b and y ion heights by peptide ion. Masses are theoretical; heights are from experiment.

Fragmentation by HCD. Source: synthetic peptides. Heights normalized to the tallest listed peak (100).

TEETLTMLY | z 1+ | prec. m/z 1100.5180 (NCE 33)
(231.098, 100) (b2)
(295.165, 31) (y2)
(360.140, 74) (b3)
(461.188, 61) (b4)
(574.272, 18) (b5)
(675.320, 29) (b6)
(806.360, 13) (b7)

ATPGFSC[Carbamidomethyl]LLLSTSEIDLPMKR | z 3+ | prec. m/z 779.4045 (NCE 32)
(173.092, 23) (b2)
(175.119, 28) (y1)
(266.157, 18) (y4^2)
(270.145, 5) (b3)
(322.699, 15) (y5^2)
(327.166, 4) (b4)
(380.213, 6) (y6^2)
(434.254, 5) (y3)
(436.755, 13) (y7^2)
(474.235, 8) (b5)
(531.307, 100) (y4)
(544.792, 12) (y9^2)
(595.316, 14) (y10^2)
(638.832, 15) (y11^2)
(644.391, 74) (y5)
(695.374, 12) (y12^2)
(751.916, 11) (y13^2)
(759.418, 90) (y6)
(808.458, 8) (y14^2)
(872.502, 47) (y7)
(888.473, 46) (y15^2)
(931.989, 12) (y16^2)
(1001.545, 29) (y8)
(1005.524, 12) (y17^2)
(1034.034, 13) (y18^2)
(1082.561, 32) (y19^2)
(1088.577, 38) (y9)
(1189.625, 27) (y10)
(1276.657, 63) (y11)
(1389.741, 26) (y12)
(1502.825, 12) (y13)
(1615.909, 5) (y14)

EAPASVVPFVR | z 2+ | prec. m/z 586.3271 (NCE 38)
(175.119, 18) (y1)
(201.087, 8) (b2)
(274.187, 2) (y2)
(298.140, 3) (b3)
(309.192, 9) (y5^2)
(369.177, 1) (b4)
(421.256, 3) (y3)
(486.287, 8) (y9^2)
(518.309, 100) (y4)
(617.377, 59) (y5)
(716.445, 32) (y6)
(803.477, 100) (y7)
(874.515, 60) (y8)
(971.567, 20) (y9)

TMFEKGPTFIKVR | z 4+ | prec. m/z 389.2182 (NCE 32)
(175.119, 48) (y1)
(201.645, 4) (y3^2)
(233.095, 12) (b2)
(258.187, 6) (y4^2)
(274.187, 40) (y2)
(287.517, 5) (y7^3)
(331.721, 7) (y5^2)
(349.222, 3) (y9^3)
(382.245, 6) (y6^2)
(402.282, 100) (y3)
(430.771, 21) (y7^2)
(441.259, 13) (y11^3)
(459.282, 42) (y8^2)
(515.366, 65) (y4)
(523.329, 51) (y9^2)
(587.851, 12) (y10^2)
(661.385, 7) (y11^2)
(662.435, 41) (y5)
(763.482, 29) (y6)
(860.535, 23) (y7)
(917.557, 59) (y8)
(1045.652, 5) (y9)

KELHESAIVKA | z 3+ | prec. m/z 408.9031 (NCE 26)
(218.150, 100) (y2)
(254.648, 44) (b4^2)
(317.218, 56) (y3)
(319.169, 44) (b5^2)
(362.685, 37) (b6^2)
(371.229, 22) (b3)
(398.203, 74) (b7^2)
(427.740, 22) (y8^2)
(430.302, 37) (y4)
(454.745, 85) (b8^2)
(484.282, 22) (y9^2)
(501.340, 37) (y5)
(504.280, 41) (b9^2)
(508.288, 74) (b4)
(548.803, 59) (y10^2)
(588.372, 67) (y6)
(637.330, 15) (b5)
(717.414, 26) (y7)
(795.400, 81) (b7)
(908.484, 93) (b8)
(1007.552, 11) (b9)

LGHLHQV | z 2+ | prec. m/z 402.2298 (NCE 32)
(118.086, 17) (y1)
(171.113, 15) (b2)
(246.145, 30) (y2)
(279.661, 20) (b5^2)
(308.172, 100) (b3)
(317.177, 46) (y5^2)
(343.690, 30) (b6^2)
(345.688, 54) (y6^2)
(383.204, 63) (y3)
(421.256, 33) (b4)
(496.288, 26) (y4)
(558.315, 52) (b5)
(633.347, 12) (y5)
(686.373, 7) (b6)
(690.368, 36) (y6)

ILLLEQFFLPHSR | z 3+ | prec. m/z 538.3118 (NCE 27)
(175.119, 2) (y1)
(200.109, 1) (y3^2)
(227.175, 84) (b2)
(248.635, 10) (y4^2)
(262.151, 5) (y2)
(305.177, 4) (y5^2)
(340.259, 19) (b3)
(378.711, 2) (y6^2)
(399.210, 5) (y3)
(452.245, 3) (y7^2)
(453.344, 2) (b4)
(496.263, 100) (y4)
(516.275, 10) (y8^2)
(580.796, 29) (y9^2)
(582.386, 1) (b5)
(609.347, 27) (y5)
(637.338, 41) (y10^2)
(693.880, 73) (y11^2)
(710.445, 2) (b6)
(750.422, 19) (y12^2)
(756.415, 33) (y6)
(857.513, 4) (b7)
(903.484, 24) (y7)
(1004.582, 3) (b8)
(1031.542, 12) (y8)
(1160.585, 9) (y9)
(1273.669, 1) (y10)

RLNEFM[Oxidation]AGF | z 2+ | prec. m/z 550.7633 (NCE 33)
(166.086, 100) (y1)
(223.108, 62) (y2)
(257.143, 4) (b4^2)
(270.192, 3) (b2)
(294.145, 9) (y3)
(330.677, 16) (b5^2)
(384.235, 9) (b3)
(404.195, 35) (b6^2)
(439.713, 2) (b7^2)
(441.180, 2) (y4)
(468.224, 2) (b8^2)
(513.278, 81) (b4)
(660.346, 96) (b5)
(807.382, 65) (b6)
(878.419, 24) (b7)
(935.440, 31) (b8)

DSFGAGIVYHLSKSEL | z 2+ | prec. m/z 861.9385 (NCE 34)
(132.102, 21) (y1)
(203.066, 61) (b2)
(348.177, 16) (y3)
(350.135, 25) (b3)
(407.156, 100) (b4)
(476.271, 52) (y4)
(478.193, 29) (b5)
(488.759, 12) (y8^2)
(535.215, 74) (b6)
(563.304, 99) (y5)
(623.346, 13) (y11^2)
(648.299, 27) (b7)
(658.864, 7) (y12^2)
(676.388, 57) (y6)
(687.375, 18) (y13^2)
(747.367, 14) (b8)
(760.909, 16) (y14^2)
(813.446, 91) (y7)
(910.430, 7) (b9)
(976.510, 75) (y8)
(1047.489, 17) (b10)
(1075.578, 48) (y9)
(1160.573, 13) (b11)
(1188.662, 10) (y10)
(1245.684, 45) (y11)
(1316.721, 16) (y12)
(1373.742, 22) (y13)